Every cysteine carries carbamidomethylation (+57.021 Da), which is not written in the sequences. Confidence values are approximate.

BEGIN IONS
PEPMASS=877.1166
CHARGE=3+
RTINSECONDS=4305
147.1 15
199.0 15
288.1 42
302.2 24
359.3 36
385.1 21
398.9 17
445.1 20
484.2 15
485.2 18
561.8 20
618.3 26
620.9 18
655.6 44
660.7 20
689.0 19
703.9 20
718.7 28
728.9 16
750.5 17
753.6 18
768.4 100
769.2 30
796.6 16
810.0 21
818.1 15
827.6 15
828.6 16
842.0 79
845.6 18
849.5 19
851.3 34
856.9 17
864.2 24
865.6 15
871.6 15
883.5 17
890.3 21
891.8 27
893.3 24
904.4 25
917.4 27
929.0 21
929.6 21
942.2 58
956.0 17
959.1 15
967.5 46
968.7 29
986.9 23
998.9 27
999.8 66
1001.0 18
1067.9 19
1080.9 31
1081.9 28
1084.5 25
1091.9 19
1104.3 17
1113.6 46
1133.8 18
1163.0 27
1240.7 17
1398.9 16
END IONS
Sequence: MSSVDIDTVM(ox)PQDLINAKPAAAAVR
Confidence: 90%
Modified residues: oxidation on M10
Molecular formula: C111H189N31O38S2
From protein: DNA-directed RNA polymerase subunit beta (rpoB, A9W8N8)
Species: Methylorubrum extorquens
Stretches of unproven order: M1-S3, V4-T8, P11-D13, N16-K18, P19-R25
Ion assignments: 655.6 y7 | 485.2 y10^2 +NAK | 768.4 y15^2 | 561.8 y16^3 +M(ox) | 1163.0 y22^2 | 849.5 b8 | 718.7 b13^2 | 288.1 b3-18 | 871.6 precursor-18^3

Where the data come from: Taxon: Methylorubrum extorquens PA1. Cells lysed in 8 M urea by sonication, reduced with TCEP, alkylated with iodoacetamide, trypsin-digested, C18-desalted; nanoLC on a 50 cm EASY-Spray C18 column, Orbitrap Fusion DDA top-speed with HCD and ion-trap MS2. Sample conditions: strain: PA1; material: bacterial cells. The enzyme used for digestion was trypsin. Fragmentation by HCD; spectra measured on Orbitrap Fusion. Fragment masses are of low resolution, good to about 0.5 m/z.